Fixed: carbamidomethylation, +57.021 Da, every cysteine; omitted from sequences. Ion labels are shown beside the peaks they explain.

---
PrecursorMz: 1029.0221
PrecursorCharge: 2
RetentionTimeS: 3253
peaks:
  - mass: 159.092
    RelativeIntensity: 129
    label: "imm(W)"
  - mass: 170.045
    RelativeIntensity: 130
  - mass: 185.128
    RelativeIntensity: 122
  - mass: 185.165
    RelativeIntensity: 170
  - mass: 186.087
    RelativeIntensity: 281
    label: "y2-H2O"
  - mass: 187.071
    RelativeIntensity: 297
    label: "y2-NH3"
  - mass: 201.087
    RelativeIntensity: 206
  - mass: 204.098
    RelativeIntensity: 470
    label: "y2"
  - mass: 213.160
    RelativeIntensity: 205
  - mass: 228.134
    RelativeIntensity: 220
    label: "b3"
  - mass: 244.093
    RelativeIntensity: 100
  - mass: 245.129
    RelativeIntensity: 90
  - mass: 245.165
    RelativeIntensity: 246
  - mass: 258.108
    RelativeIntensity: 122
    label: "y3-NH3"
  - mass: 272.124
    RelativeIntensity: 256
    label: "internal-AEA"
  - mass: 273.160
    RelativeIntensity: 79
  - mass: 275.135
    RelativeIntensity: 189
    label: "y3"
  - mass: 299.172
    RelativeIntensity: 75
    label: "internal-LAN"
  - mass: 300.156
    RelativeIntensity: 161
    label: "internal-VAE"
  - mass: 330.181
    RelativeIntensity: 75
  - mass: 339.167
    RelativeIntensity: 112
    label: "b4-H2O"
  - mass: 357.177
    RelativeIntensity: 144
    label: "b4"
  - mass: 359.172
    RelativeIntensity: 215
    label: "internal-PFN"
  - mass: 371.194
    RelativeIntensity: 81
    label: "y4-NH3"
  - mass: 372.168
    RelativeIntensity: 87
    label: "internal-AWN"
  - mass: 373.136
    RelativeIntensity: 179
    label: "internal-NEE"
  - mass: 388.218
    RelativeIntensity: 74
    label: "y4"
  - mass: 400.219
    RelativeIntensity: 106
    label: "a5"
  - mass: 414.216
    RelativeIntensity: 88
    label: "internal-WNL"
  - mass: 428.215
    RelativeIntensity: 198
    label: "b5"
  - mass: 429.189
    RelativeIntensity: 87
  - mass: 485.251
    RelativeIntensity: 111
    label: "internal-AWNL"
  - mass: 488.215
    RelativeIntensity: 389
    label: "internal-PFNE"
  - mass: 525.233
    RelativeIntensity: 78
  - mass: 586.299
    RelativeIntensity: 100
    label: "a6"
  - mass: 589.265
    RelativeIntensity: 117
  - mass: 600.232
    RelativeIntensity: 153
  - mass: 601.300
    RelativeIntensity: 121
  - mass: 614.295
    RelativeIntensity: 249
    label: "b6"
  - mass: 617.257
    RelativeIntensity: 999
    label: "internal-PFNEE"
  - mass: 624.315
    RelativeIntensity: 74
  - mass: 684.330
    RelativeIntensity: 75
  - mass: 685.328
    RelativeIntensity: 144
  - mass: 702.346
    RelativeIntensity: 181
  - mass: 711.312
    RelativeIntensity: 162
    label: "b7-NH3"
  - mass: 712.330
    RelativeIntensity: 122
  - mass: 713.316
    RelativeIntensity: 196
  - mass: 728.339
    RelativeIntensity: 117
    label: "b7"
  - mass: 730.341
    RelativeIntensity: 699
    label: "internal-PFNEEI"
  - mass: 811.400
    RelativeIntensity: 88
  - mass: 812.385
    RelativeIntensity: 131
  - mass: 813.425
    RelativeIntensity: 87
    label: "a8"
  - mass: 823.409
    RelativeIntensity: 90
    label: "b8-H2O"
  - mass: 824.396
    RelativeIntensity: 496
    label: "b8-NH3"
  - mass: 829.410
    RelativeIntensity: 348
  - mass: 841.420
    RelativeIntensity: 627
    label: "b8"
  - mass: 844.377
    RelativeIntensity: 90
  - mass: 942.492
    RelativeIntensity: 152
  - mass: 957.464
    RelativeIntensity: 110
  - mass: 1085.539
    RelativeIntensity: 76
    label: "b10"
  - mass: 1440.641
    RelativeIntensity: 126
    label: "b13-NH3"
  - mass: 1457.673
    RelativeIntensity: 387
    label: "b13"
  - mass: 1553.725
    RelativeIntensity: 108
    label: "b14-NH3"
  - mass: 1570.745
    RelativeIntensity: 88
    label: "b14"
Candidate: GVAEAWNLPFNEEIVLANA, 99%
Modifications: none
Chemical formula: C94H141N23O29
Calculated mass: 2056.0266 Da
Explained intensity: 69%
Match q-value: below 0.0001
Species: Flavobacterium johnsoniae

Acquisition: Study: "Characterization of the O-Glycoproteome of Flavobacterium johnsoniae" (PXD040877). The sample comes from Flavobacterium johnsoniae UW101. The sample: strain: UW101; extract: SDS-PAGE gel bands, trypsin digest. Digestion: trypsin. The instrument in this experiment was Orbitrap Fusion Lumos.